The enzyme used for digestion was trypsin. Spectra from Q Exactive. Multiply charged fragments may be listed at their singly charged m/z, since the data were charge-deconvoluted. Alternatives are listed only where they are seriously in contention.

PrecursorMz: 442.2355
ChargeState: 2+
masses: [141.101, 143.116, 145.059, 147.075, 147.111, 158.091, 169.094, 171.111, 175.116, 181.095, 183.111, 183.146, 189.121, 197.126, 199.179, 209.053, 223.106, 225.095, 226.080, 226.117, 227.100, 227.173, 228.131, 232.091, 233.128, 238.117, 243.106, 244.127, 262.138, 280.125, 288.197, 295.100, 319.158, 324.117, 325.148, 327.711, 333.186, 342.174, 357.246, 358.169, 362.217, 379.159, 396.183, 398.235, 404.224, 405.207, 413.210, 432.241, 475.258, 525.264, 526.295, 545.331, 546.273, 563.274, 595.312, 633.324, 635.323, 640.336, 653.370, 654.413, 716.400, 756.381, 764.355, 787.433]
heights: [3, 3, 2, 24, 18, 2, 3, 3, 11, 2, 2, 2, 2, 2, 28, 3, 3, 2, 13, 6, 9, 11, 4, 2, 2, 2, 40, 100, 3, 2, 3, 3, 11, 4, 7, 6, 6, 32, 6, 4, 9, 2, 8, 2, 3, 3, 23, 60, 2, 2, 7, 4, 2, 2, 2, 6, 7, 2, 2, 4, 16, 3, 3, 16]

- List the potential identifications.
  NQVALNPQ (firm, 99%)

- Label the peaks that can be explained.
  - y(1), 147.075
- y(2), 244.127
- y(3), 358.169
- b(2), 243.106
- b(3), 342.174
- b(4), 413.210
- b(5), 526.295
- b(6), 640.336
- y(2)-H2O, 226.117
- y(2)-NH3, 227.100
- y(5)-NH3, 525.264
- b(2)-H2O, 225.095
- b(2)-NH3, 226.080
- b(3)-NH3, 325.148
- b(4)-NH3, 396.183
- int. VA-CO, 143.116
- int. VA, 171.111
- int. QV, 228.131
- int. VALN, 398.235